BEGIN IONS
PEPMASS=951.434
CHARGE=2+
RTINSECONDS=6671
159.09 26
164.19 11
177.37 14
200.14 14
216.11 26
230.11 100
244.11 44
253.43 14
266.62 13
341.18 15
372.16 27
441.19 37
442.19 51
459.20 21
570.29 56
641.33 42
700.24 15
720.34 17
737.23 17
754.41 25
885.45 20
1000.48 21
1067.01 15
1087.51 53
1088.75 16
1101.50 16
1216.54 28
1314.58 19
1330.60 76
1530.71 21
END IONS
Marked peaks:
230.11: y2 +PN
442.19: y4 +PD
570.29: y5 +K
641.33: y6 +A
754.41: y7 +L
885.45: y8 +M
1000.48: y9 +D
1087.51: y10 +S
1216.54: y11 +E
1330.60: y12 +N
1530.71: y14 +SI
244.11: b2 +GW
372.16: b3 +Q
459.20: b4 +S
441.19: b4-H2O
1314.58: b12-H2O
216.11: a2
200.14: int AK
341.18: int KPD
159.09: immonium W
Sequence: GWQSINESDMLAKPDPN [very high]
Mods: none; Formula: C81H124N22O29S; Intensity explained: 83%; Cleavages seen: 13 of 16; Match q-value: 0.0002; From protein: Glutamine synthetase (glnA, O66514)

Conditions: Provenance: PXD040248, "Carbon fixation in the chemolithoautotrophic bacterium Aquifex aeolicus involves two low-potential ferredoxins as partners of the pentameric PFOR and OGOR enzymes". The sample comes from Aquifex aeolicus. Sample conditions: strain: VF5; material: cells; medium: SME mineral medium with thiosulfate under H2/CO2; time: late exponential phase; extract: total protein extract (5% SDS), S-Trap digestion. Digestion enzyme: trypsin. Acquired on Q Exactive with HCD.